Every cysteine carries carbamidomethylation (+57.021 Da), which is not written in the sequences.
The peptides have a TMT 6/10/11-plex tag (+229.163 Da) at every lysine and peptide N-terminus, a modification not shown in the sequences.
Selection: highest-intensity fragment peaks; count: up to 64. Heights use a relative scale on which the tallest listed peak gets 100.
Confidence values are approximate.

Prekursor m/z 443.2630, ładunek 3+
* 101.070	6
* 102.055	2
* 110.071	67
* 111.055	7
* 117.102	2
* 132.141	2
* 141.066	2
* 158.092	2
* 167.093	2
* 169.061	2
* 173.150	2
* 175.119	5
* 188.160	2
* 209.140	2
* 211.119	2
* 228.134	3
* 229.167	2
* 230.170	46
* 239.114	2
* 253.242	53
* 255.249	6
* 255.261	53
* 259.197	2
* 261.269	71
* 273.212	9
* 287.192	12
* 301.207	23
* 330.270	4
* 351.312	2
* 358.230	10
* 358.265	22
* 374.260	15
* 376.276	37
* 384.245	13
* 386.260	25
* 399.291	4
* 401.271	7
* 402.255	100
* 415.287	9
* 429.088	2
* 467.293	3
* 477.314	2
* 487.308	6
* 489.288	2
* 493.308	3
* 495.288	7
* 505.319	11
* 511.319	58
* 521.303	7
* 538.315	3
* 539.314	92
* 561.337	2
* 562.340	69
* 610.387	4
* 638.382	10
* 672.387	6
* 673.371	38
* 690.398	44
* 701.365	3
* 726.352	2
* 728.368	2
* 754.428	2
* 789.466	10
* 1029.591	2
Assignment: ATHVQGEK
Probability correct: 99%
Elemental formula: C52[13C]8H100N14[15N]2O17; Theoretical neutral mass: 1326.7661 Da; Measured neutral mass: 1326.767 Da
Fragment matches: 101.07 = immonium Q, 102.06 = immonium E, 110.07 = immonium H, 211.12 = internal-TH-28, 228.13 = internal-VQ, 230.17 = tag ion, 239.11 = internal-TH, 273.21 = a1, 301.21 = b1, 358.27 = y1-18, 374.26 = a2, 376.28 = y1, 384.25 = b2-18, 402.26 = b2, 487.31 = y2-18, 505.32 = y2, 511.32 = a3, 521.30 = b3-18, 539.31 = b3, 562.34 = y3, 610.39 = a4, 638.38 = b4, 672.39 = y4-18, 673.37 = y4-17, 690.40 = y4, 789.47 = y5

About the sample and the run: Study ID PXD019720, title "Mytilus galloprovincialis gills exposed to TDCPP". The sample was taken from Mytilus galloprovincialis. Enzyme: trypsin. For these measurements the instrument was LTQ Orbitrap Elite.